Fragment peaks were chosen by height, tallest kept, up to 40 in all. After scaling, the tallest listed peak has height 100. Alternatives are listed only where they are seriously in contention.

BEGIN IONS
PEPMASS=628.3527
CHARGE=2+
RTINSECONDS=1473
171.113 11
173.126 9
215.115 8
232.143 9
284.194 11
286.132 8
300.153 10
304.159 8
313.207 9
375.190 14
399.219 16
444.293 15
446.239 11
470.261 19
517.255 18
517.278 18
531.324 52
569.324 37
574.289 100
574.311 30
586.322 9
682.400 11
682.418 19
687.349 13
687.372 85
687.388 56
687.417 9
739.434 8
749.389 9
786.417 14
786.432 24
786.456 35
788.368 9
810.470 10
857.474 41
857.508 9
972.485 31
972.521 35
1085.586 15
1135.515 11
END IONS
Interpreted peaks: 304.16 (y2), 446.24 (y4), 517.28 (y5), 574.29 (y6), 687.37 (y7), 786.46 (y8), 857.47 (y9), 972.52 (y10), 1085.59 (y11), 171.11 (b2), 284.19 (b3), 399.22 (b4), 470.26 (b5), 569.32 (b6), 682.42 (b7), 739.43 (b8), 810.47 (b9), 300.15 (internal-LDA)
Peptide matches:
- GLLDAVIGAAAER, very high
Modifications: none
Mass error: -1.9 ppm
Share of listed intensity explained: 56%
Backbone bonds with an ion: 9 of 12
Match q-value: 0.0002

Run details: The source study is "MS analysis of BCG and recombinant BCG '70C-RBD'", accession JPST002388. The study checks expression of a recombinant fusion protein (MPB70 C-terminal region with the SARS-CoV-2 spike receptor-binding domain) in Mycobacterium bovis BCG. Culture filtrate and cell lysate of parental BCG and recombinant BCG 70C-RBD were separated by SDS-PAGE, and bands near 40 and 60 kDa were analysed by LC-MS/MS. Experimental condition: organism: Mycobacterium bovis BCG; medium: Sauton medium; extract: SDS-PAGE gel band, in-gel trypsin digest. The proteins underwent trypsin digestion. Instrument of acquisition: TripleTOF 5600.